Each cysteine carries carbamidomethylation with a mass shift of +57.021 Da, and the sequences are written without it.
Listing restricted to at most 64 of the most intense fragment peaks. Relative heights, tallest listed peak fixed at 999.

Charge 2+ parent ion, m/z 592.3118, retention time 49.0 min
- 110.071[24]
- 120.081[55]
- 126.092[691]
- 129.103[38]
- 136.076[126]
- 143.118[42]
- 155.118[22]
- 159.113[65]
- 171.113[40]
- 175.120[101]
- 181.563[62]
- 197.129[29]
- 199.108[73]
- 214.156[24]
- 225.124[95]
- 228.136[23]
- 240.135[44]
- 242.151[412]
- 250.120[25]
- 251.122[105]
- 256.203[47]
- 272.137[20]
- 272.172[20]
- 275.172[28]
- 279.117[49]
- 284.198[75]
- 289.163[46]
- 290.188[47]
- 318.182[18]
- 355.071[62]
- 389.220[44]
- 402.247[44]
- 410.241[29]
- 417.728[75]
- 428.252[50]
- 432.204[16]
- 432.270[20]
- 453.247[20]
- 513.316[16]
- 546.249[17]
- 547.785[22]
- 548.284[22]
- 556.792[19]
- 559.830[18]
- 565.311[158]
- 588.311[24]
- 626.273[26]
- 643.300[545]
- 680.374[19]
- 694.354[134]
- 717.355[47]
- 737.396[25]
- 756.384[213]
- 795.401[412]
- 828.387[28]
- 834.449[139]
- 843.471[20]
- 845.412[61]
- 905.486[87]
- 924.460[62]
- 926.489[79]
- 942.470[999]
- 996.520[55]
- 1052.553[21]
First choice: AK[+42.0106]FTEYLNR
ID confidence: very strong
Molecular formula: C54H82N14O16; Monoisotopic mass: 1182.6033 Da; Matched intensity: 59%; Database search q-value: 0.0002; Order not shown by the fragments: none
Fragment ions: y1 (175.120), y2 (289.163), y3 (402.247), y4 (565.311), y5 (694.354), y6 (795.401), y7 (942.470), y8 2+ (556.792), b2 (242.151), b3 (389.220), y2-NH3 (272.137), y4-NH3 (548.284), y7-H2O (924.460), y8-H2O 2+ (547.785), b2-NH3 (225.124), a2 (214.156), int(LN) (228.136), int(K[+42.0106]F-CO) (290.188), int(K[+42.0106]F) (318.182), F immonium (120.081), K(ac)-NH3 immonium (126.092), Y immonium (136.076), K(ac) immonium (143.118)

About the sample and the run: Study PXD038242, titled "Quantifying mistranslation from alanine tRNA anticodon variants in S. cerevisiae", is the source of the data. The sample analysed here came from Saccharomyces cerevisiae. Digestion enzyme: trypsin. Acquired on Orbitrap Eclipse with HCD.